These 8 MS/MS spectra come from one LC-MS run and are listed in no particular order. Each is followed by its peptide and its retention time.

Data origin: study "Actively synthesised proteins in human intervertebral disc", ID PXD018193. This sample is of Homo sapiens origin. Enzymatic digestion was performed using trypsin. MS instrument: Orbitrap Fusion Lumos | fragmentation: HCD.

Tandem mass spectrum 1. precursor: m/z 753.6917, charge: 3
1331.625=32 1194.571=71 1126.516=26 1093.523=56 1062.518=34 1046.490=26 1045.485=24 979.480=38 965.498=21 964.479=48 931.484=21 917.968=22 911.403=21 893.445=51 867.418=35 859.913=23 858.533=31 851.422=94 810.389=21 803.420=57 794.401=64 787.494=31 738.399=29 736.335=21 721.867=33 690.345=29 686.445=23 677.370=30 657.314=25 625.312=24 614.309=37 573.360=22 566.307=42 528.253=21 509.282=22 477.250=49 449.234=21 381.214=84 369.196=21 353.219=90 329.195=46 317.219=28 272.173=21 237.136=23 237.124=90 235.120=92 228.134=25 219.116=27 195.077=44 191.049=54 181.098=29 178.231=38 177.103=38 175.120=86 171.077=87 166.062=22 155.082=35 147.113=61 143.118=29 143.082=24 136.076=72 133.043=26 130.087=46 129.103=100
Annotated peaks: 129.103 -> y1-H2O, 130.087 -> y1-NH3, 133.043 -> immonium C(cam), 136.076 -> immonium Y, 147.113 -> y1, 191.049 -> b1, 317.219 -> y3, 477.250 -> y4, 625.312 -> internal PHVQY, 657.314 -> y12-H2O++, 677.370 -> y6, 690.345 -> y18+++, 738.399 -> internal PHVQYI, 859.913 -> y15-NH3++, 893.445 -> y8, 911.403 -> b7-NH3, 964.479 -> y9, 1093.523 -> y10, 1194.571 -> y11, 1331.625 -> y12
Best candidate: (+43.01)-M(+15.99)PHVQYIHTEASESLC(+57.02)GLK
Estimated probability: 85%
RT: 63.9 min

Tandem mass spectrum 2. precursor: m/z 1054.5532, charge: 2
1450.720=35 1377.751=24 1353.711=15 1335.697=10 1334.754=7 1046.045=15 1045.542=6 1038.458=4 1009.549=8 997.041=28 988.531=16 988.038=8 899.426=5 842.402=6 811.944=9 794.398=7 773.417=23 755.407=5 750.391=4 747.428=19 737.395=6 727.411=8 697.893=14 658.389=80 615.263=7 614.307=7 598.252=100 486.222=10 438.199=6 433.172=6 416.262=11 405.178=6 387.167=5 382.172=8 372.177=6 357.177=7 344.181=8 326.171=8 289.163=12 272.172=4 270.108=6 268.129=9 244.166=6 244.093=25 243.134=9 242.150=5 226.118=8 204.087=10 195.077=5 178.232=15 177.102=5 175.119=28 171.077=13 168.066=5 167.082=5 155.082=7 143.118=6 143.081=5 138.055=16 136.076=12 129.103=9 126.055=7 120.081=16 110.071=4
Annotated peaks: 175.119 -> y1, 242.150 -> internal QL, 243.134 -> internal LE, 244.093 -> b2, 326.171 -> internal EVP, 357.177 -> b3, 372.177 -> internal LEE, 416.262 -> y3, 486.222 -> b4, 615.263 -> b5, 658.389 -> y5, 697.893 -> y12++, 747.428 -> y13++, 755.407 -> y6-H2O, 773.417 -> y6, 811.944 -> y14++, 988.038 -> y17-H2O++, 988.531 -> y17-NH3++, 997.041 -> y17++, 1009.549 -> y8-NH3, 1045.542 -> prec-H2O++, 1046.045 -> prec-NH3++, 1335.697 -> b12, 1377.751 -> y12-NH3, 1450.720 -> b13
Best candidate: N(+0.98)QLEEVPSALPRN(+0.98)LEQLR
Estimated probability: 98%
RT: 98.9 min

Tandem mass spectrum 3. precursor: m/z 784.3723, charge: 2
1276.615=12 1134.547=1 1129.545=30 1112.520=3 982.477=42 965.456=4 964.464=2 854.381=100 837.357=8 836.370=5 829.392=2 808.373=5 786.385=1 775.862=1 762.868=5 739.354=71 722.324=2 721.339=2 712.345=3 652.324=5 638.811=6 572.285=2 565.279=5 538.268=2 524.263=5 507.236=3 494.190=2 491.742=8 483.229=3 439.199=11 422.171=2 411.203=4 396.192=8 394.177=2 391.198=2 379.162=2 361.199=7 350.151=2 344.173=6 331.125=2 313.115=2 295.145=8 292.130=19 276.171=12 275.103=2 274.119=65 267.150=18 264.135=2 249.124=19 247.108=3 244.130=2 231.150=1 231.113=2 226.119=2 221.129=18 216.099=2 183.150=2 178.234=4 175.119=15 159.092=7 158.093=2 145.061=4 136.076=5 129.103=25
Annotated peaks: 136.076 -> immonium Y, 145.061 -> b1, 158.093 -> y1-NH3, 159.092 -> immonium W, 175.119 -> y1, 216.099 -> internal SQ, 244.130 -> internal KD, 264.135 -> a2, 267.150 -> internal FF-CO, 274.119 -> b2-H2O, 276.171 -> internal FK, 292.130 -> b2, 295.145 -> internal FF, 313.115 -> internal DSQ-H2O, 331.125 -> internal DSQ, 344.173 -> y2-NH3, 350.151 -> internal YW, 361.199 -> y2, 379.162 -> internal SQY, 391.198 -> internal FKD, 411.203 -> a3, 439.199 -> b3, 483.229 -> y7-NH3++, 491.742 -> y7++, 494.190 -> internal DSQY, 507.236 -> y3-NH3, 524.263 -> y3, 538.268 -> internal FFKD, 565.279 -> y8++, 638.811 -> y9++, 652.324 -> y4, 712.345 -> y10++, 721.339 -> y5-H2O, 722.324 -> y5-NH3, 739.354 -> y5, 775.862 -> prec-NH3++, 829.392 -> b6, 836.370 -> y6-H2O, 837.357 -> y6-NH3, 854.381 -> y6, 964.464 -> y7-H2O, 965.456 -> y7-NH3, 982.477 -> y7, 1112.520 -> y8-NH3, 1129.545 -> y8, 1276.615 -> y9
Best candidate: (+43.01)-TFFFKDSQYWR
Estimated probability: 90%
RT: 121.4 min

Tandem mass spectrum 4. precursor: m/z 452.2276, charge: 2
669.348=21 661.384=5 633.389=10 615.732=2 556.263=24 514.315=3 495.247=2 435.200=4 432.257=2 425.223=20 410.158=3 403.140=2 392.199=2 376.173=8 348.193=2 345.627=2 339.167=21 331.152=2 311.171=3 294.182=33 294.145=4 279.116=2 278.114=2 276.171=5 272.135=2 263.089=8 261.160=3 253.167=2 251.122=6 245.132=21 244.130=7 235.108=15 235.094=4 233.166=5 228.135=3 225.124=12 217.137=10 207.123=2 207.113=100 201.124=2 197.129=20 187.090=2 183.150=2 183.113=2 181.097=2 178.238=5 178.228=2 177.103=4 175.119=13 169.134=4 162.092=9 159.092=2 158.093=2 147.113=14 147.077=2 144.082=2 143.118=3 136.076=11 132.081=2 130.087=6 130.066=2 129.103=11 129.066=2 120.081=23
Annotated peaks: 120.081 -> immonium F, 129.103 -> y1-H2O, 130.087 -> y1-NH3, 147.113 -> y1, 207.113 -> a2, 217.137 -> internal IM-CO, 233.166 -> internal FI-CO, 235.094 -> internal MM-CO, 235.108 -> b2, 245.132 -> internal IM, 251.122 -> internal MF-CO, 261.160 -> internal FI, 263.089 -> internal MM, 276.171 -> y2-H2O, 279.116 -> internal MF, 294.182 -> y2, 348.193 -> b3, 376.173 -> internal IMM, 392.199 -> internal FIM, 410.158 -> internal MMF, 425.223 -> y3, 556.263 -> y4, 669.348 -> y5
Best candidate: SFIMMFK
Estimated probability: 98%
RT: 86.0 min

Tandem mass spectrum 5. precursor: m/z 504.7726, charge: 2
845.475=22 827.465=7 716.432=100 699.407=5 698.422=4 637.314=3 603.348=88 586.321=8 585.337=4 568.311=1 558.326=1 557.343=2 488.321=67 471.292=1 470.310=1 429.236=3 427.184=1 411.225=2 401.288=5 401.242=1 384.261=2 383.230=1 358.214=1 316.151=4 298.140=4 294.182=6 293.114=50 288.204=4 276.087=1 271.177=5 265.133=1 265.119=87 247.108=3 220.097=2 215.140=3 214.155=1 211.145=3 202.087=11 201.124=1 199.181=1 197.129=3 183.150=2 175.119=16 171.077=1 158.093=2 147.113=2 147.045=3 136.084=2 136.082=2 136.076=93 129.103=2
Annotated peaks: 136.076 -> immonium Y, 158.093 -> y1-NH3, 175.119 -> y1, 201.124 -> internal SL, 265.119 -> a2, 271.177 -> y2-NH3, 288.204 -> y2, 293.114 -> b2, 298.140 -> internal IN(+0.98)S-H2O, 316.151 -> internal IN(+0.98)S, 384.261 -> y3-NH3, 401.288 -> y3, 429.236 -> internal IN(+0.98)SL, 470.310 -> y4-H2O, 471.292 -> y4-NH3, 488.321 -> y4, 585.337 -> y5-H2O, 586.321 -> y5-NH3, 603.348 -> y5, 698.422 -> y6-H2O, 699.407 -> y6-NH3, 716.432 -> y6, 827.465 -> y7-H2O, 845.475 -> y7
Best candidate: YEIN(+0.98)SLIR
Estimated probability: 99%
RT: 55.8 min

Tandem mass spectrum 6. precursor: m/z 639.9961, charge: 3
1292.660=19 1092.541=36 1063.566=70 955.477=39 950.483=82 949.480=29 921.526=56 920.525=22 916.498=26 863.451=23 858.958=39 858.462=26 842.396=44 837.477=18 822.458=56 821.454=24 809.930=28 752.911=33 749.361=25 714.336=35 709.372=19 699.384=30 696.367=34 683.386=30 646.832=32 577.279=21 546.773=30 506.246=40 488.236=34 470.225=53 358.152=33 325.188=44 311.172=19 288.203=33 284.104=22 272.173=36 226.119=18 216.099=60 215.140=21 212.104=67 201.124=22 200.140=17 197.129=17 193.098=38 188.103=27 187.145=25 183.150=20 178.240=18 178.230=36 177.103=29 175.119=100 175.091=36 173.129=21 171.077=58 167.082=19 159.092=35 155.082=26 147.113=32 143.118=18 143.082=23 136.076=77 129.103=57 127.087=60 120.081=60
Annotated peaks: 175.091 -> a2, 175.119 -> y1, 288.203 -> y2, 325.188 -> internal PNL, 546.773 -> y8++, 577.279 -> y4, 646.832 -> y10++, 696.367 -> y11++, 714.336 -> y5, 752.911 -> y12++, 809.930 -> y13++, 842.396 -> y6, 858.462 -> y14++, 858.958 -> y14++ isotope, 955.477 -> y7, 1092.541 -> y8, 1292.660 -> y10
Best candidate: AMPNLVSLHLQHC(+57.02)Q(+0.98)IR
Estimated probability: 99%
RT: 65.4 min

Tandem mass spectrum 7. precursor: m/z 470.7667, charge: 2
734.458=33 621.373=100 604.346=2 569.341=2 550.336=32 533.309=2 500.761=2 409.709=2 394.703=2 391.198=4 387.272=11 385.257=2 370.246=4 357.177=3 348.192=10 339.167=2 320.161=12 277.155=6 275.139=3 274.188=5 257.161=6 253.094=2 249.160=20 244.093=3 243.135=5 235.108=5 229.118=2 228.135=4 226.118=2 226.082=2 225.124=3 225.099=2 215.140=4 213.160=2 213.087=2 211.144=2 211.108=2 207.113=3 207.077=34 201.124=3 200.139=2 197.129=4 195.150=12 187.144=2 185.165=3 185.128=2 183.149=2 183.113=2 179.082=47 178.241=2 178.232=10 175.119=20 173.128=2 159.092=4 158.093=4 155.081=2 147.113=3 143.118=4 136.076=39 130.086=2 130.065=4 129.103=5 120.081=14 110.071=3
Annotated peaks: 136.076 -> immonium Y, 158.093 -> y1-NH3, 175.119 -> y1, 179.082 -> a1, 185.128 -> internal IA, 185.165 -> internal LV-CO, 207.077 -> b1, 207.113 -> internal AY-CO, 213.160 -> internal LV, 235.108 -> internal AY, 249.160 -> internal YL-CO, 257.161 -> y2-NH3, 274.188 -> y2, 277.155 -> internal YL, 320.161 -> b2, 348.192 -> internal IAY, 370.246 -> y3-NH3, 387.272 -> y3, 391.198 -> b3, 533.309 -> y4-NH3, 550.336 -> y4, 604.346 -> y5-NH3, 621.373 -> y5, 734.458 -> y6
Best candidate: (+43.01)-YIAYLVR
Estimated probability: 85%
RT: 123.8 min

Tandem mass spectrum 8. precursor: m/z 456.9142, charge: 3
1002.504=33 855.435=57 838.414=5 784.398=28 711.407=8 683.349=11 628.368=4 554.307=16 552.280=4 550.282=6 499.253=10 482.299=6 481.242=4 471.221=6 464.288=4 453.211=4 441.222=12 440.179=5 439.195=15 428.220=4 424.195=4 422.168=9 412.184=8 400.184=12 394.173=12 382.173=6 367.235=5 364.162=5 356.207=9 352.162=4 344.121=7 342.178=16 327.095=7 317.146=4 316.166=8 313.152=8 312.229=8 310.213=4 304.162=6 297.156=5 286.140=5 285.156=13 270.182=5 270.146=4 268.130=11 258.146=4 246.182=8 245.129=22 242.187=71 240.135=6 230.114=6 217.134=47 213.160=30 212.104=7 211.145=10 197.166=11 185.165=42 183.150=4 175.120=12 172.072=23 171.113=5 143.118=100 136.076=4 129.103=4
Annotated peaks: 143.118 -> a1, 171.113 -> b1, 175.120 -> y1, 217.134 -> internal PF-CO, 242.187 -> a2, 245.129 -> internal PF, 270.182 -> b2, 304.162 -> y2, 316.166 -> internal PFA, 342.178 -> y5++, 367.235 -> b3, 424.195 -> y3-NH3, 428.220 -> y7++, 441.222 -> y3, 481.242 -> internal TELH, 550.282 -> y9++, 554.307 -> y4, 683.349 -> y5, 784.398 -> y6, 838.414 -> y7-NH3, 855.435 -> y7, 1002.504 -> y8
Best candidate: (+57.02)-LVPFATELHER
Estimated probability: 85%
RT: 55.7 min